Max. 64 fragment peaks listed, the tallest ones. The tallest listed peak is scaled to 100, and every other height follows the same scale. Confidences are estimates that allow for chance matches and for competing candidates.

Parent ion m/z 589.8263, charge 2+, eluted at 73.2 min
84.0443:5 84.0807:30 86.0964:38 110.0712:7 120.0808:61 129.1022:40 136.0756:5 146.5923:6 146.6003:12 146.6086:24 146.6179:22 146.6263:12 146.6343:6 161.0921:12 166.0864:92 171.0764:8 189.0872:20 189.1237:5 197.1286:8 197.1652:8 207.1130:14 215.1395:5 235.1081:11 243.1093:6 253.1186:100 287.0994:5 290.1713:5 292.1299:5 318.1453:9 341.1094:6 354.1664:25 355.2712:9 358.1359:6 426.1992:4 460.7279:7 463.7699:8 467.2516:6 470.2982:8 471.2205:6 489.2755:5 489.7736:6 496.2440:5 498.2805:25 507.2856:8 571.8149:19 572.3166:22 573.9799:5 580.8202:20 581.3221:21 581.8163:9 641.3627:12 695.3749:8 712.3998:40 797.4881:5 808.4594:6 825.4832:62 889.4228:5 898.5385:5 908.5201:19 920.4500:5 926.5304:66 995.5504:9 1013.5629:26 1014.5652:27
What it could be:
* KLLDNGALTSF (high, 99%)
Modified residues: none | Elemental formula: C53H87N13O17 | Intensity explained: 74% | Bonds covered: 7 of 10 | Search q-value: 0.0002 | Protein's organism: Homo sapiens | Order taken from the database: K1-L3, N5-G6
Fragment matches: 84.0807 -> imm(K-NH3); 86.0964 -> imm(L/I); 120.0808 -> imm(F); 161.0921 -> internal TS-CO; 166.0864 -> y_1; 171.0764 -> internal TS-H2O; 189.0872 -> internal TS; 197.1286 -> internal LT-H2O; 215.1395 -> internal LT; 235.1081 -> y_2-H2O; 243.1093 -> internal NGA; 253.1186 -> y_2; 287.0994 -> internal DNG; 354.1664 -> y_3; 355.2712 -> b_3; 358.1359 -> internal DNGA; 463.7699 -> b_9(2+); 467.2516 -> y_4; 470.2982 -> b_4; 498.2805 -> b_10-H2O(2+); 507.2856 -> b_10(2+); 580.8202 -> precursor-H2O(2+); 581.3221 -> precursor-H2O(2+) isotope; 641.3627 -> b_6; 695.3749 -> b_7-NH3; 712.3998 -> b_7; 797.4881 -> a_8; 808.4594 -> b_8-NH3; 825.4832 -> b_8; 898.5385 -> a_9; 908.5201 -> b_9-H2O; 926.5304 -> b_9; 995.5504 -> b_10-H2O; 1013.5629 -> b_10; 1014.5652 -> b_10 isotope

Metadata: Species of origin: Homo sapiens. Recorded for this sample: run type: fraction series; strain: SK-N-MC expressing HLA-A*02:01; material: cells; health: Ewing sarcoma; treatment: interferon gamma; dose: 100 IU/mL; time: 24 h; extract: HLA class I peptides (bb7.2 immunoprecipitation); fraction: 3. The peptides were not produced by a protease digestion step. Instrument: Orbitrap Fusion, HCD.